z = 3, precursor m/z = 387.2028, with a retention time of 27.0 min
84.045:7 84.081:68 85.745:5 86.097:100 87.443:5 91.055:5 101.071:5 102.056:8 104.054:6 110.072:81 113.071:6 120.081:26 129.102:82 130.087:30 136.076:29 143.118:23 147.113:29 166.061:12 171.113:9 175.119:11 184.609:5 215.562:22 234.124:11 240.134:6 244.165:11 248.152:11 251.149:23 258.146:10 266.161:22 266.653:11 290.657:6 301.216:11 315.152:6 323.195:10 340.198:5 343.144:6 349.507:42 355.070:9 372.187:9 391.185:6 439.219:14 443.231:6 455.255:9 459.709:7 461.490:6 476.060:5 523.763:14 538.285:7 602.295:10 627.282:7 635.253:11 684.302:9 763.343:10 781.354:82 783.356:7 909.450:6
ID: LHKPGGMYEK (0.99)
Elemental formula: C52H82N14O14S
Calculated mass: 1158.5856 Da
Protein match: Uncharacterized protein (PBR_2062, D8DWM8)
Species: Segatella baroniae
Residues the ladder does not order: G6-M7, Y8-E9
Fragment assignments: 84.045: immonium E-H2O | 84.081: immonium K-NH3 | 86.097: immonium L/I | 102.056: immonium E | 104.054: immonium M | 110.072: immonium H | 129.102: y_1-H2O | 130.087: y_1-NH3 | 136.076: immonium Y | 147.113: y_1 | 251.149: b_2 | 258.146: y_2-H2O | 266.161: HK internal | 340.198: KPGG internal | 343.144: PGGM internal | 349.507: y_9^3 | 391.185: y_7^2 | 439.219: y_3 | 523.763: y_9^2 | 627.282: y_5 | 635.253: PGGMYE internal | 684.302: y_6 | 763.343: y_7-H2O | 781.354: y_7 | 909.450: y_8

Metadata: Sample: Segatella baroniae B14. The sample: strain: B14; material: cells; medium: M2-B. The protease here was trypsin. Fragmentation was carried out by HCD, with Q Exactive HF as the instrument.